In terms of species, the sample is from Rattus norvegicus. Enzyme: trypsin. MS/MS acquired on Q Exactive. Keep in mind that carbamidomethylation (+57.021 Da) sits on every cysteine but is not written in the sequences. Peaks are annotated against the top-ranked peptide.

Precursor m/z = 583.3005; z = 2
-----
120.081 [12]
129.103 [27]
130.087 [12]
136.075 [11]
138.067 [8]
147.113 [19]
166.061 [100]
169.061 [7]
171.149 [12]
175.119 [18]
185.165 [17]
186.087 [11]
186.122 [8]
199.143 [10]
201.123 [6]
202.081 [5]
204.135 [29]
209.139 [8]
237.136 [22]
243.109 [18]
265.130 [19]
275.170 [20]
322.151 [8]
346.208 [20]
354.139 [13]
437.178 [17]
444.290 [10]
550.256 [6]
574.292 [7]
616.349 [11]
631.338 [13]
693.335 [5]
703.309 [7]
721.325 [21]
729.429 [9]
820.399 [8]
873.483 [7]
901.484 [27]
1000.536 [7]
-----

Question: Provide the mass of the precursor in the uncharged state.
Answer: With 1.00728 as the proton mass, (m/z − 1.00728) × 2 = 1164.586 Da.

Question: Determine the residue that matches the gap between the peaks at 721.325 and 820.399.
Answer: A residue mass of 99.068, that of valine (V), matches the observed gap of 99.074.

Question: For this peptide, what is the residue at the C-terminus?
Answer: Lysine, i.e. K.

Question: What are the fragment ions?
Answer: 147.113 (y1); 204.135 (y2); 275.170 (y3); 346.208 (y4); 616.349 (y7); 729.429 (y8); 901.484 (y10); 1000.536 (y11); 166.061 (b1); 265.130 (b2); 322.151 (b3); 437.178 (b4); 550.256 (b5); 721.325 (b7); 820.399 (b8); 129.103 (y1-H2O); 130.087 (y1-NH3); 186.122 (y2-H2O); 703.309 (b7-H2O); 138.067 (a1); 237.136 (a2); 693.335 (a7); 574.292 (p-H2O++)

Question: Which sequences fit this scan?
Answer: [Formyl]-HVGDLGNVAAGK
Match confidence: very likely
Alternatives: none

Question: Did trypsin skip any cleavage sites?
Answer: Missed cleavages: none.